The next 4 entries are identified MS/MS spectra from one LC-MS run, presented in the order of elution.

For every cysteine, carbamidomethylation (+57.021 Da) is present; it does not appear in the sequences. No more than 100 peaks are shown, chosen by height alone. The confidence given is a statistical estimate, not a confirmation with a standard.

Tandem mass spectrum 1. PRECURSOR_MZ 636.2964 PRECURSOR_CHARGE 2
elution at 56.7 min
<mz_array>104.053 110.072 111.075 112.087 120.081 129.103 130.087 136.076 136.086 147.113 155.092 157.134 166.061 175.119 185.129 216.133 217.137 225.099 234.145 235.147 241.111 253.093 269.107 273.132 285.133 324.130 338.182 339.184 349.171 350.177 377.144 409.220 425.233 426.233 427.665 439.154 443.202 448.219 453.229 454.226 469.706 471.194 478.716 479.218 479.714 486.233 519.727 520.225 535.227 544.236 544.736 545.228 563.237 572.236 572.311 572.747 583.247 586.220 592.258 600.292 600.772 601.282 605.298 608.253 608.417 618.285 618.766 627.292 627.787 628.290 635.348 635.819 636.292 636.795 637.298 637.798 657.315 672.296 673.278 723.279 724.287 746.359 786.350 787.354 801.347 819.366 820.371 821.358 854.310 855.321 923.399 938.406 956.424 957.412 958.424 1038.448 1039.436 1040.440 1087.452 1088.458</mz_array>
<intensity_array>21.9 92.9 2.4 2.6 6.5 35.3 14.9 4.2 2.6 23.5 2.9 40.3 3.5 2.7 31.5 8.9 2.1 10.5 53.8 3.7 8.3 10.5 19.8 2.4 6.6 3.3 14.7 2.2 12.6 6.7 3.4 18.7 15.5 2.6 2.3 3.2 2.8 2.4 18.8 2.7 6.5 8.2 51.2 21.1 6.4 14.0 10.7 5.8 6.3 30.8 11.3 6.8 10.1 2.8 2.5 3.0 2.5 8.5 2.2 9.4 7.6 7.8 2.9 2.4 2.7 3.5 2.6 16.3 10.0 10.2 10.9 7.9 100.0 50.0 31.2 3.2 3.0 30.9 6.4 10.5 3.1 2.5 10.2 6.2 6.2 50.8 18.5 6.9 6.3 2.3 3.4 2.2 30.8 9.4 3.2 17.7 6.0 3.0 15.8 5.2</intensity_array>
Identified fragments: y1 +K (147.113); y2 +S (234.145); y3 +D (349.171); y4 +H (486.233); y6 +GE (672.296); y7 +F (819.366); y8 +H (956.424); y8^2+ (478.716); y9 +M (1087.452); y9^2+ (544.236); y10^2+ +L (600.772); b2 +AL (185.129); b4 +MH (453.229); b5 +F (600.292); b6 +G (657.315); b9 +EHD (1038.448); b9^2+ (519.727); b10^2+ +S (563.237); y1-H2O (129.103); y1-NH3 (130.087); y2-H2O (216.133); y7-H2O (801.347); y8-H2O (938.406); y8-H2O^2+ (469.706); y9-H2O^2+ (535.227); y10-NH3^2+ (592.258); a2 (157.134); a4 (425.233); precursor-H2O^2+ (627.292); precursor^2+ (636.292); HD-CO internal (225.099); MH-CO internal (241.111); HD internal (253.093); MH internal (269.107); HF internal (285.133); GEH internal (324.130); immonium M (104.053); immonium H (110.072); immonium F (120.081); immonium H M+1 (111.075); y2-H2O M+1 (217.137); y2 M+1 (235.147); y3 M+1 (350.177); a4 M+1 (426.233); y8^2+ M+1 (479.218); b9^2+ M+1 (520.225); y9^2+ M+1 (544.736); precursor^2+ M+1 (636.795); precursor^2+ M+2 (637.298); precursor^2+ M+3 (637.798); y7 M+1 (820.371); y9 M+1 (1088.458)
Ranking:
* ALMHFGEHDSK, 0.99
Share of listed intensity explained: 80%; Taxon: Homo sapiens; Observed mass: 1270.578 Da; Order not shown by the fragments: none

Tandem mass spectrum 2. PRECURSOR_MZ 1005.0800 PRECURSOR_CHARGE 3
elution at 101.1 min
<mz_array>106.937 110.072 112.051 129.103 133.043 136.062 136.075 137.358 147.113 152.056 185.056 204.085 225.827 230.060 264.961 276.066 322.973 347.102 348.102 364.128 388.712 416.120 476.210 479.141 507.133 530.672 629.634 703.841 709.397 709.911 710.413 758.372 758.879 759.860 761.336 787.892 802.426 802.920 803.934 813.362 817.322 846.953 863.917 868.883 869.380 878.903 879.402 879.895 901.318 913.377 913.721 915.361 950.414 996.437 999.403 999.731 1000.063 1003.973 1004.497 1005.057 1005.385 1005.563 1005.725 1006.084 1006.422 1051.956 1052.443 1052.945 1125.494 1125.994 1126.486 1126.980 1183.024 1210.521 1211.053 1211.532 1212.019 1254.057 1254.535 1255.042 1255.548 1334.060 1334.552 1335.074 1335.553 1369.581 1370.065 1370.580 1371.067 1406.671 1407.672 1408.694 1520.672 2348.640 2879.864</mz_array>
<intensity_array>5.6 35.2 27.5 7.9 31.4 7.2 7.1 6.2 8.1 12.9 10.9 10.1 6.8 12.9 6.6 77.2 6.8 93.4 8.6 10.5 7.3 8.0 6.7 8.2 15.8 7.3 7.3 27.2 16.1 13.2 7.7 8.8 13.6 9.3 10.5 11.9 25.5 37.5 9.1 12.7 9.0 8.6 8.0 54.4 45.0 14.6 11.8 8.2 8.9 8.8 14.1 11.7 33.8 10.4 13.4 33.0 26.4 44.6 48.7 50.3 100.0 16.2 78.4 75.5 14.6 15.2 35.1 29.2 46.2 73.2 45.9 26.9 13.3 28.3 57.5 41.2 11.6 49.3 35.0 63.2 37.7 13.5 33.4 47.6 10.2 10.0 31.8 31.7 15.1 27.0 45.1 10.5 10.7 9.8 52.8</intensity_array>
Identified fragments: y1 +K (147.113); y7 (813.362); y8 +H (950.414); y13 (1520.672); y15^2+ +HV (878.903); y18^2+ +CAD (1051.956); y19^2+ +F (1125.494); y21^2+ +GI (1210.521); y22^2+ +S (1254.057); y23^2+ +C (1334.060); y24^2+ +A (1369.581); b2 +CD (276.066); b3 +A (347.102); b4 +C (507.133); y1-H2O (129.103); a1 (133.043); a4 (479.141); precursor-NH3^3+ (999.403); immonium H (110.072); immonium Y (136.075); b3 M+1 (348.102); y15^2+ M+1 (879.402); y15^2+ M+2 (879.895); precursor-NH3^3+ M+1 (999.731); precursor-NH3^3+ M+2 (1000.063); y19^2+ M+1 (1125.994); y19^2+ M+2 (1126.486); y19^2+ M+3 (1126.980); y23^2+ M+1 (1334.552)
Ranking:
* CDACSGIFCADHVAYAQHHCGSAYQK, 0.90
Share of listed intensity explained: 34%; Taxon: Homo sapiens; Observed mass: 3012.218 Da; Order not shown by the fragments: C1-D2, G6-I7, C9-D11, H12-V13, A14-H18, C20-Q25

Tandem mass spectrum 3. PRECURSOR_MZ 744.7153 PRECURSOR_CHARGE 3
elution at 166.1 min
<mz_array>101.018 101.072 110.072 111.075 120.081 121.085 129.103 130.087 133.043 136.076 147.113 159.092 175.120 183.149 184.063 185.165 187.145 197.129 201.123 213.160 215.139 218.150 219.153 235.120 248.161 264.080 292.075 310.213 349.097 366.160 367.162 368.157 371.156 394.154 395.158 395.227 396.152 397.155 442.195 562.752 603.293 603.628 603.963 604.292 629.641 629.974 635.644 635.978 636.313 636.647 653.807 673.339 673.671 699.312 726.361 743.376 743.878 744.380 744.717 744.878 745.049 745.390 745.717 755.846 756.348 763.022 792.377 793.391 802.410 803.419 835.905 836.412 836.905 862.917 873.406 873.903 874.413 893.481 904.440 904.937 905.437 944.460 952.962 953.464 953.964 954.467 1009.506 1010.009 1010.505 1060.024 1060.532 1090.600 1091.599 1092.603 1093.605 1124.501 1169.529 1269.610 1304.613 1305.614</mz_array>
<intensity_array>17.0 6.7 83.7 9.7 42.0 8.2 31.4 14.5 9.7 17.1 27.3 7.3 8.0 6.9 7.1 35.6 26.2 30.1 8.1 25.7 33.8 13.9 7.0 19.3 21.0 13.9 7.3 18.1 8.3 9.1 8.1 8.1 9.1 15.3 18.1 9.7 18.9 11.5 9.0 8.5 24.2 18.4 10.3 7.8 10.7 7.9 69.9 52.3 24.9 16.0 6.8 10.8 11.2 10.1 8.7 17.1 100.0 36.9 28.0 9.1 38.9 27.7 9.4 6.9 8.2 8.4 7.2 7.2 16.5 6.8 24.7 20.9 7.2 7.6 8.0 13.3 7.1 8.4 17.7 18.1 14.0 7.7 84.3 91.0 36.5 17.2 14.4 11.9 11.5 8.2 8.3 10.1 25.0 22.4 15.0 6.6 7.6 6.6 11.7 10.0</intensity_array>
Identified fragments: y1 +K (147.113); y2 +T (248.161); y3 +F (395.227); y14^2+ (835.905); y15^2+ +H (904.440); y16^2+ +P (952.962); y16^3+ (635.644); y17^2+ +L (1009.506); y17^3+ (673.339); y18^2+ +T (1060.024); b2 +LT (215.139); b13^2+ (726.361); b15^2+ +IC (862.917); y1-H2O (129.103); y1-NH3 (130.087); b2-H2O (197.129); b3-H2O (310.213); a2 (187.145); precursor^3+ (744.717); SI internal (201.123); PH internal (235.120); immonium H (110.072); immonium F (120.081); immonium C(cam) (133.043); immonium H M+1 (111.075); immonium F M+1 (121.085); y16^3+ M+1 (635.978); y16^3+ M+2 (636.313); y16^3+ M+3 (636.647); y17^3+ M+1 (673.671); precursor^3+ M+1 (745.049); precursor^3+ M+2 (745.390); precursor^3+ M+3 (745.717); y14^2+ M+1 (836.412); y15^2+ M+1 (904.937); y15^2+ M+2 (905.437); y16^2+ M+1 (953.464); y16^2+ M+2 (953.964); y16^2+ M+3 (954.467); y17^2+ M+1 (1010.009); y17^2+ M+2 (1010.505); y18^2+ M+1 (1060.532)
Ranking:
* LTLPHSIRSDSEDICLFTK, 0.99
Share of listed intensity explained: 58%; Taxon: Homo sapiens; Observed mass: 2231.124 Da; Order not shown by the fragments: S6-D13, I14-C15

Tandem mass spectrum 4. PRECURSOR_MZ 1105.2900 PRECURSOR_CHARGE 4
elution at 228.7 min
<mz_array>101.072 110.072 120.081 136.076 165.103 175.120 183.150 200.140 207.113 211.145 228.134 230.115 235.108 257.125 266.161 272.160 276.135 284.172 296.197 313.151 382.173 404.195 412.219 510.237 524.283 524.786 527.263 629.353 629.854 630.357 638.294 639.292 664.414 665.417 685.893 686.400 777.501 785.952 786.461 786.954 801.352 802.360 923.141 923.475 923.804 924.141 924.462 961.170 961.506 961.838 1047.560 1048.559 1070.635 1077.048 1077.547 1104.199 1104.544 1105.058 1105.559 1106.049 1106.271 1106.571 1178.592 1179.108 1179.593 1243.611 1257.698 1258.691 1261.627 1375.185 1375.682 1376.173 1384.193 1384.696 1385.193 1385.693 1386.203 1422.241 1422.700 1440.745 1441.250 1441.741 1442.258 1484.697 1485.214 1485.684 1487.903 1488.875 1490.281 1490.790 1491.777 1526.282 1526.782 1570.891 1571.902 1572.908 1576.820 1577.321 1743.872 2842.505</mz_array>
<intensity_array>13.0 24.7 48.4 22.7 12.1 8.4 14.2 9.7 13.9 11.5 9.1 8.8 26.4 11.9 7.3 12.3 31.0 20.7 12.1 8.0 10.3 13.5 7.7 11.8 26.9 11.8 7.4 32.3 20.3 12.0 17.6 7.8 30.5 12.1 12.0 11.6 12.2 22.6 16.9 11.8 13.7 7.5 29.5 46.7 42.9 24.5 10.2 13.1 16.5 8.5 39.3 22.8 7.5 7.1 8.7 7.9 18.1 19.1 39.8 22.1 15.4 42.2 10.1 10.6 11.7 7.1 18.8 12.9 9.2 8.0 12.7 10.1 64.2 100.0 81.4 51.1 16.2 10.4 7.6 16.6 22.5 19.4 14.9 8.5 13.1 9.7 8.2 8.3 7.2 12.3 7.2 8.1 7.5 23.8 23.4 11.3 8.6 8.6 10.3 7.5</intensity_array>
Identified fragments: y2 +HK (284.172); y6 (664.414); y7 +L (777.501); y10 +GHV (1070.635); y21^2+ (1178.592); y25^2+ (1384.193); y25^3+ (923.141); y26^2+ +I (1440.745); y27^2+ +V (1490.281); b2 +AY (235.108); b3 +F (382.173); b4 +Q (510.237); b5 +Q (638.294); b6 +Y (801.352); y2-H2O (266.161); y25-H2O^2+ (1375.185); a2 (207.113); TAV internal (272.160); PTN internal (313.151); FQQ internal (404.195); PTNV internal (412.219); immonium Q (101.072); immonium H (110.072); immonium F (120.081); immonium Y (136.076); b5 M+1 (639.292); y6 M+1 (665.417); b6 M+1 (802.360); y25^3+ M+1 (923.475); y25^3+ M+2 (923.804); y25^3+ M+3 (924.141); y25-H2O^2+ M+1 (1375.682); y25-H2O^2+ M+2 (1376.173); y25^2+ M+1 (1384.696); y25^2+ M+2 (1385.193); y25^2+ M+3 (1385.693); y26^2+ M+1 (1441.250); y26^2+ M+2 (1441.741); y27^2+ M+1 (1490.790)
Ranking:
* AYFQQYGCTFTAVIPTNVFGPHDNFNIEDGHVLPGLIHK as its M+1 isotope, 0.90
Share of listed intensity explained: 51%; Taxon: Homo sapiens; Observed mass: 4417.131 Da (M+1 peak); Order not shown by the fragments: A1-Y2, G7-A12, P15-V18, F19-D29, G30-V32, P34-I37, H38-K39

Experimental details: Sample: Homo sapiens. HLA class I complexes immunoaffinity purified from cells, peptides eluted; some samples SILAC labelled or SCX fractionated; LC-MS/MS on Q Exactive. Experimental condition: material: cells; extract: HLA class I bound peptides (immunoprecipitation); fraction: SCX fraction 3. The fragmentation method was HCD.